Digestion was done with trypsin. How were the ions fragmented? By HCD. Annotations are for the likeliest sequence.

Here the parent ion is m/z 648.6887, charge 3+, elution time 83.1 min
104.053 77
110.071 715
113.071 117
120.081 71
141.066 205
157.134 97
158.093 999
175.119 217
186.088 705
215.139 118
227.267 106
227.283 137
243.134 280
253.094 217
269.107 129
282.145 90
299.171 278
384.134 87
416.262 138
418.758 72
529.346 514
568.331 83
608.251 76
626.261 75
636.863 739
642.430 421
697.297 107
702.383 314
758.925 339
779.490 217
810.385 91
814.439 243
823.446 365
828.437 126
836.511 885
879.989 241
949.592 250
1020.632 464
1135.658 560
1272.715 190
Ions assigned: {"y1+ +R": 175.12, "y3+ +QL": 416.26, "y4+ +L": 529.35, "y5+ +I": 642.43, "y6+ +H": 779.49, "y7+ +G": 836.51, "y7++": 418.76, "y8+ +I": 949.59, "y9+ +A": 1020.63, "y10+ +D": 1135.66, "y10++": 568.33, "y11+ +H": 1272.72, "y11++": 636.86, "y12++ +M": 702.38, "y13++ +L": 758.93, "y14++ +E": 823.45, "y15++ +I": 879.99, "b2+ +NA": 186.09, "b3+ +I": 299.17, "y14-H2O++": 814.44, "b3-NH3+": 282.15, "a2+": 158.09, "int IE-CO": 215.14, "int IE": 243.13, "int HD": 253.09, "int MH": 269.11, "int MHD": 384.13, "immonium M": 104.05, "immonium H": 110.07}
Interpretation: NAIELMHDAIGHILQLR
How sure: 0.99
Mass error: +1.6 ppm
Bond coverage: 14 of 16
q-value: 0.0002
Precursor neutral mass: 1943.044 Da
Peptide ends: one end was not made by the enzyme
Order not shown by the fragments: N1-A2, Q15-L16